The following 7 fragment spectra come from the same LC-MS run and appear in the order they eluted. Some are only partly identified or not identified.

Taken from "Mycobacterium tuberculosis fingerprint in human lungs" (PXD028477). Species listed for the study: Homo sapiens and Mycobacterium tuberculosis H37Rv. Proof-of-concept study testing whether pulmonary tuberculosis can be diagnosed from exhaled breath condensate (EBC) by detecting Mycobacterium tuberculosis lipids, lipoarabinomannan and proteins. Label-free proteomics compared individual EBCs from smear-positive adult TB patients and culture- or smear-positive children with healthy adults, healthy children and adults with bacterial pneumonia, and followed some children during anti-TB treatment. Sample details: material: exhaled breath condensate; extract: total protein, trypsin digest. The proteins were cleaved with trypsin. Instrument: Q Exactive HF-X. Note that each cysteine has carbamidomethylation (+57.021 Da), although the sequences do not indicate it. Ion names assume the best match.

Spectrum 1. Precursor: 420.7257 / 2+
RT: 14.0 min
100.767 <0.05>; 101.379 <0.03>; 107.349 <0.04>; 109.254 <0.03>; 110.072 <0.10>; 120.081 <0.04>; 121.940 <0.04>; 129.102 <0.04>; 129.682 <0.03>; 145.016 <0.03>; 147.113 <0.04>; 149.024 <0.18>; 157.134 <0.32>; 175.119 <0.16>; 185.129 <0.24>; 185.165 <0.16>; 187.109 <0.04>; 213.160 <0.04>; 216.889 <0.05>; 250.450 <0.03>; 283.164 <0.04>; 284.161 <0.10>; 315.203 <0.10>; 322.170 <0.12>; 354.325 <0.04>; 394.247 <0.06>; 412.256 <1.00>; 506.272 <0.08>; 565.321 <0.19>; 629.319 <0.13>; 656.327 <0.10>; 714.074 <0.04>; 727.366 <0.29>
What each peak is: y1-H2O (129.102), y1 (147.113), a2 (157.134), b2 (185.129), y3 (315.203), y4-H2O (394.247), y4 (412.256), y6 (656.327), y7 (727.366)
Leading candidate: LAEDPPAK
Confidence in the match: strong, 90%
Calculated monoisotopic mass: 839.4389 Da | Precursor error: -2.4 ppm | Bond coverage: 5 of 7 | Source protein: Malonyl CoA-acyl carrier protein transacylase (fabD, P9WNG5) | Position in protein: 174-181 | Taxon: Mycobacterium tuberculosis

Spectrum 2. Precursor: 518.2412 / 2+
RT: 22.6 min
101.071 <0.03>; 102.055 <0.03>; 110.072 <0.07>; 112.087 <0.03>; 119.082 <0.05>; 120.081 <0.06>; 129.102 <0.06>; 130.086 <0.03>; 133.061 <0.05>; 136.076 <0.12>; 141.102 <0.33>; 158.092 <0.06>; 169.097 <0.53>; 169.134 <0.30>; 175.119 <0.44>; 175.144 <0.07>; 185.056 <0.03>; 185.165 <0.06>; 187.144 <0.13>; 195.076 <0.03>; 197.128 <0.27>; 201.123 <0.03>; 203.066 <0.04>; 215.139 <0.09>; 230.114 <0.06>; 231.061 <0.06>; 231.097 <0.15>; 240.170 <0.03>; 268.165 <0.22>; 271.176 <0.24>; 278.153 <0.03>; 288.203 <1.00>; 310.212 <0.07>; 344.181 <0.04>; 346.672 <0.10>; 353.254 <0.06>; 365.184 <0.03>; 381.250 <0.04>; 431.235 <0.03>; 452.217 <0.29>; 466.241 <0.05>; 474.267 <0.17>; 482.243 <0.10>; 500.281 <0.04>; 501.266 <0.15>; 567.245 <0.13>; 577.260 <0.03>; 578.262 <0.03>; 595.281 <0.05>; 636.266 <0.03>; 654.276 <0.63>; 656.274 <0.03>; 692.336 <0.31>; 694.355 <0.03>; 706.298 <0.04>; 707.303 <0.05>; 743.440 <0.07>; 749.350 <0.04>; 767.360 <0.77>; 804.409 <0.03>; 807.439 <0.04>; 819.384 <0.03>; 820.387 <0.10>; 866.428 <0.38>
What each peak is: imm Q (101.071), imm E (102.055), imm R-NH3 (112.087), imm Y (136.076), y1-NH3 (158.092), y1 (175.119), a2 (203.066), b2 (231.061), y5^2 (346.672), y7-NH3^2 (452.217), y3 (466.241), y4-NH3 (578.262), y4 (595.281), y5 (692.336)
Leading candidate: DDLPEQYR
Confidence in the match: moderate, 80%
Runners-up: other [very weak, 20%]

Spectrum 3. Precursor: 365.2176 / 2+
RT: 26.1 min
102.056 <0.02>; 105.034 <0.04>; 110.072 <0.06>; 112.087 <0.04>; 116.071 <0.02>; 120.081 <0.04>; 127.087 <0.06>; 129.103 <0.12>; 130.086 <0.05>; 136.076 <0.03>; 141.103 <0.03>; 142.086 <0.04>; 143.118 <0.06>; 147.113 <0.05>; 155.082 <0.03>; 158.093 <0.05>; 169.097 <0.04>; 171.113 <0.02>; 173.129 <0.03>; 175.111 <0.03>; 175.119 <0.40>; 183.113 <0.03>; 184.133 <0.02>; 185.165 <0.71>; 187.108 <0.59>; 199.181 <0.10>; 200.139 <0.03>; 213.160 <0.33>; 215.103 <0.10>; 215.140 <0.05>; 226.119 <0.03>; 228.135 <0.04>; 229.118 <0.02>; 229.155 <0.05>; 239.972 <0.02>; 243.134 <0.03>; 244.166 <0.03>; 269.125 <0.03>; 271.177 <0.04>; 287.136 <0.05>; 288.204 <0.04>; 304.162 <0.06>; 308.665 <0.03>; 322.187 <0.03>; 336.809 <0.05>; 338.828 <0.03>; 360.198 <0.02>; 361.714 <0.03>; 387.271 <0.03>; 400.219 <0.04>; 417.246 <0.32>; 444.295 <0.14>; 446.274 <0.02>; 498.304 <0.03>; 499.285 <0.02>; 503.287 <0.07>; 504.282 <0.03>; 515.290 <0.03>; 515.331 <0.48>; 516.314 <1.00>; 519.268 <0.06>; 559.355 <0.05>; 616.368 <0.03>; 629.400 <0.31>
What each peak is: imm R-NH3 (112.087), y1-NH3 (158.093), y1 (175.119), a2 (187.108), b2 (215.103), int. VAG (228.135), y2-NH3 (271.177), y2 (288.204), y3 (387.271), y4 (444.295), y5-NH3 (498.304), y5 (515.331)
Leading candidate: DVAGVLR
Confidence in the match: strong, 85%
Runners-up: other [very weak, 15%]
Calculated monoisotopic mass: 728.4181 Da | Precursor error: +3.5 ppm | Bond coverage: 5 of 6 | Source protein: Maltokinase (mak, O07177) | Position in protein: 360-366 | Taxon: Mycobacterium tuberculosis

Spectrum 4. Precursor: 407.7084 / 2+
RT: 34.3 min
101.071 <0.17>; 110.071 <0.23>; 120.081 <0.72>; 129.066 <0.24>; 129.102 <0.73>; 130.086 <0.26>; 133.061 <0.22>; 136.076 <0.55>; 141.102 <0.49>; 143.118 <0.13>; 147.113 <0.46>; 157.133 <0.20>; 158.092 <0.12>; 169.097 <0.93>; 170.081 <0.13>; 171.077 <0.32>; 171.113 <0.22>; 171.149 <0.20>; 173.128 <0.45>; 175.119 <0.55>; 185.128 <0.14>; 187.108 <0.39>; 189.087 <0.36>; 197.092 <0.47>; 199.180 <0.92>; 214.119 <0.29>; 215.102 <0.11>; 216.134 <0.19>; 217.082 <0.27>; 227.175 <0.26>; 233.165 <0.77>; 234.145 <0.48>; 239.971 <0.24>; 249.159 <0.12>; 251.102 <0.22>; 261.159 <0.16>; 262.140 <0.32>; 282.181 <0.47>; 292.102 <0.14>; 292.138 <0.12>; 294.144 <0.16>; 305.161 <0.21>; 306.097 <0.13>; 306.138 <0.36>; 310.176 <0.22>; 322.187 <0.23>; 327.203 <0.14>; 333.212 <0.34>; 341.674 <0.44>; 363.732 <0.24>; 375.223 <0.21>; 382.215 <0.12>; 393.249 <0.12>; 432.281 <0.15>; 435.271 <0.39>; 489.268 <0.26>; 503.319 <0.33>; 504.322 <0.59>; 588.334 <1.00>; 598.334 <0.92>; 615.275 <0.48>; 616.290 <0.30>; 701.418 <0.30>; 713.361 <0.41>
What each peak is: none made
Leading candidate: no peptide assigned

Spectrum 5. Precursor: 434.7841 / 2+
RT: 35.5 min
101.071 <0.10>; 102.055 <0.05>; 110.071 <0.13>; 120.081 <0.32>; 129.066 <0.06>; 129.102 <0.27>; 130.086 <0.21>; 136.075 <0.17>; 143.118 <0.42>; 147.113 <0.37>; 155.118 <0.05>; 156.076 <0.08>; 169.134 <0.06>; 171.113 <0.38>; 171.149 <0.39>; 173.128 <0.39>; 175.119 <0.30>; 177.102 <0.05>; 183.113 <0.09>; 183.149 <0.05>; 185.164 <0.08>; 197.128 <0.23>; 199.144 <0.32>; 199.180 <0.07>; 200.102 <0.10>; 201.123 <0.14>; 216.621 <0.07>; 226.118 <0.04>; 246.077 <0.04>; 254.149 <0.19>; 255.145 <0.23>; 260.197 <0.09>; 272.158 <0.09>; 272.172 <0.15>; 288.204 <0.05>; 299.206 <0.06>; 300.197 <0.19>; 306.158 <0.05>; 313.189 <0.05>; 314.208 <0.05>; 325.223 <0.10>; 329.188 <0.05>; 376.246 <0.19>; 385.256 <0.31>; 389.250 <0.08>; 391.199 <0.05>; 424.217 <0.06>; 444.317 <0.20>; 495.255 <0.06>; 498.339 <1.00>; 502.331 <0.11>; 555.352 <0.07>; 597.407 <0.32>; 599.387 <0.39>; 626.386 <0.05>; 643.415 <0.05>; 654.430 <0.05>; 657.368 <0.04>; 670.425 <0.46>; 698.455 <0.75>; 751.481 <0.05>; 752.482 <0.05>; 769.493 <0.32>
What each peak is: a2 (171.149), y1 (175.119), b2 (199.144), y2 (288.204), y5^2 (300.197), y7-H2O^2 (376.246), y3 (389.250), y4 (502.331), y5 (599.387), y6 (670.425), y7-H2O (751.481), y7 (769.493)
Leading candidate: VVAPITLR
Confidence in the match: very strong, 98%
Calculated monoisotopic mass: 867.5542 Da | Precursor error: -0.6 ppm | Bond coverage: 7 of 7 | Source protein: Conserved protein (Rv0862c, O53874) | Position in protein: 718-725 | Taxon: Mycobacterium tuberculosis

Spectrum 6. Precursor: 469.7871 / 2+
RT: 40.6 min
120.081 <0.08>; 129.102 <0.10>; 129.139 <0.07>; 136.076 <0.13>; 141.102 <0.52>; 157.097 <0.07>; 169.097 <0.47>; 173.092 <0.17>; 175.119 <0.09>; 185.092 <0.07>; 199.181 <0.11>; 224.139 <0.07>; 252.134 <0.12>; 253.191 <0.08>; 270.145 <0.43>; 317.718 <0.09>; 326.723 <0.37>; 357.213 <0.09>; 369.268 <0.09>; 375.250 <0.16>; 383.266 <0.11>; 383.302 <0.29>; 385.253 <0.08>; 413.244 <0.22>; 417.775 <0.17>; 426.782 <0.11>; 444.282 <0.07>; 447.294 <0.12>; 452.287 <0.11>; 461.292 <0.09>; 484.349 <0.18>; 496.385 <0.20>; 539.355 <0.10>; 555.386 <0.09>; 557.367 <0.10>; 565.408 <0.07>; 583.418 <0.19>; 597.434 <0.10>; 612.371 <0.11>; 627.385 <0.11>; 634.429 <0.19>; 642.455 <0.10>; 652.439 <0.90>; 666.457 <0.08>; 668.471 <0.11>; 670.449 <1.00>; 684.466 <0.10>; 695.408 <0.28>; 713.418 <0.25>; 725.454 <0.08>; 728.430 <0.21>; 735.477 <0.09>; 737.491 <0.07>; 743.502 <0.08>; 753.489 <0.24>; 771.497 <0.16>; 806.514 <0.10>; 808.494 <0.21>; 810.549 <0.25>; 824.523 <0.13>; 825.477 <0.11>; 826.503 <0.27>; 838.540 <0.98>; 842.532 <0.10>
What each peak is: y1 (175.119), y3 (385.253), y7^2 (413.244), y5 (627.385), y6 (728.430), y7 (825.477)
Leading candidate: IPTLEPLR
Confidence in the match: moderate, 75%
Runners-up: other [very weak, 25%]

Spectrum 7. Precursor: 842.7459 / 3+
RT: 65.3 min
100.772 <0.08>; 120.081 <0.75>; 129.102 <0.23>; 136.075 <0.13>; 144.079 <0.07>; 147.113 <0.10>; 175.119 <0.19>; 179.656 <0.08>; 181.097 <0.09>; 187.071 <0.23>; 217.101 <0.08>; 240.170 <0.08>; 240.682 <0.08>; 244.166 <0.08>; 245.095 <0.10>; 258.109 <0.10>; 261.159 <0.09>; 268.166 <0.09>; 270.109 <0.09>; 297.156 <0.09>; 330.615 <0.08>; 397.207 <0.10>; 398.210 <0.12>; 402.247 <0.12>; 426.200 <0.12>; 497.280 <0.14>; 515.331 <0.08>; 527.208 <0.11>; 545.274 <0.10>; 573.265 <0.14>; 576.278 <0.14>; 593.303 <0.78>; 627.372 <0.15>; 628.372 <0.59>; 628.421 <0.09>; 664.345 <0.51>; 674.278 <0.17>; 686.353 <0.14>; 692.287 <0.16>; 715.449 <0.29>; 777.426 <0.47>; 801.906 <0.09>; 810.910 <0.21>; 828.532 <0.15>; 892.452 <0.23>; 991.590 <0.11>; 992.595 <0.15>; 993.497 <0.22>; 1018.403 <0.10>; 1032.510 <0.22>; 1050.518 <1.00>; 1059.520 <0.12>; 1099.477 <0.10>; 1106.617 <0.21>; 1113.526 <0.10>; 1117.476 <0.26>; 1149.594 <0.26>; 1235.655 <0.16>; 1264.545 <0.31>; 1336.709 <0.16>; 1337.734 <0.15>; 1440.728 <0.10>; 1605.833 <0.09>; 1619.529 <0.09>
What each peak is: none made
Leading candidate: no reliable match